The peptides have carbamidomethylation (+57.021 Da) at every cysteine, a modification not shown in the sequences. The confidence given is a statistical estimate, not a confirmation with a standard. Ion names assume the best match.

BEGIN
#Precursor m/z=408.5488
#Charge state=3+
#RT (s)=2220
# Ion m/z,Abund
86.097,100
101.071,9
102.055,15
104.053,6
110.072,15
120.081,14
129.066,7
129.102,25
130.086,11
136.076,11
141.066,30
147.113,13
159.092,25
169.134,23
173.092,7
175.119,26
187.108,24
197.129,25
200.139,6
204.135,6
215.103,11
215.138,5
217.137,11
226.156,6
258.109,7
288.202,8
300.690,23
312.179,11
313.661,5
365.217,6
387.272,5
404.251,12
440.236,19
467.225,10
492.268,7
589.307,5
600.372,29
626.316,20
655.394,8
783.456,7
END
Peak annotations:
mz,ion
175.119,y1
312.179,y2
440.236,y3
626.316,y4
313.661,y4(2+)
467.225,b4-H2O
101.071,a1
86.097,imm(L/I)
102.055,imm(E)
110.072,imm(H)
159.092,imm(W)
Leading candidate: QLENIWQHR - 99%
Modifications: none
Formula: C54H82N18O15
Monoisotopic mass: 1222.6207 Da
Mass error: +3.2 ppm
Share of listed intensity explained: 42%
Bond coverage: 4 of 8
Observed mass: 1222.625 Da

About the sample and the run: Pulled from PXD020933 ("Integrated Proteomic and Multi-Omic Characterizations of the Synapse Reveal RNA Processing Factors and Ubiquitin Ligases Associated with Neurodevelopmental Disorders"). The study's record names Homo sapiens and Mus musculus. Sample details: strain: hiPSC-derived induced neurons; material: induced neurons; time: 3 weeks; extract: postsynaptic density fraction. Digestion of the proteins employed trypsin. Peptides were fragmented with HCD and the spectra were recorded on Q Exactive.